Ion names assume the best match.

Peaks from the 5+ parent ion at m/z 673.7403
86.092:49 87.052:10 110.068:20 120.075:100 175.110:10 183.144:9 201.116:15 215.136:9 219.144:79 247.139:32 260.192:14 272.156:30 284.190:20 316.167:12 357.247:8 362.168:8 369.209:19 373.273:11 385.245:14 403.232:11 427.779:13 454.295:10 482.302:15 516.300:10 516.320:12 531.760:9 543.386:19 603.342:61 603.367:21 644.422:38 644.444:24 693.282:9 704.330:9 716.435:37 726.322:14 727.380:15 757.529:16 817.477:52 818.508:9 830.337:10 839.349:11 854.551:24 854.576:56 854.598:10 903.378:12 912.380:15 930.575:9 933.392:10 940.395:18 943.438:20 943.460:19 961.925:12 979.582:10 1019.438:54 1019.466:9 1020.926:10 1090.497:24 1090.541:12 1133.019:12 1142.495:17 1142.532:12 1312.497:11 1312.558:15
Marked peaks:
247.139 b2
260.192 y2
316.167 b3-H2O
543.386 y5
644.444 y6
757.529 y7
854.576 y8
961.925 b17 2+
1142.495 b20 2+
Hits:
1. FVSAIEGMHPNQEDHETFVDINPLTGIILK 90%
PTMs: none | Molecular formula: C151H234N38O47S | Theoretical neutral mass: 3363.6809 Da | Share of listed intensity explained: 16% | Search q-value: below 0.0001 | Measured neutral mass: 3363.665 Da

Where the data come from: The analysed material came from Homo sapiens. Enzyme: trypsin. Spectrometer: TripleTOF 5600.